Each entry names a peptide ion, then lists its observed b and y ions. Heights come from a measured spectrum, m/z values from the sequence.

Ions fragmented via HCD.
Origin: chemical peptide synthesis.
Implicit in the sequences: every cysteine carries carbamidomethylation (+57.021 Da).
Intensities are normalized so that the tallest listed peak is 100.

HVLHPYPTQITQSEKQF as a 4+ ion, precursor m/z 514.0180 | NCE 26
166.086 19 y1
237.135 3 b2
294.145 3 y2
319.661 2 y5++
350.219 1 b3
358.522 4 b9+++
374.200 8 b6++
383.690 3 y6++
396.217 1 b10+++
422.240 7 y3
429.900 34 b11+++
434.214 6 y7++
472.586 1 b12+++
473.251 15 b8++
487.278 10 b4
501.597 3 b13+++
537.280 100 b9++
551.282 6 y4
593.822 33 b10++
629.995 5 b16+++
638.314 25 y5
644.346 6 b11++
708.375 1 b12++
747.394 9 b6
766.373 17 y6
816.412 2 b14++
867.421 10 y7
880.460 2 b15++
1073.553 3 b9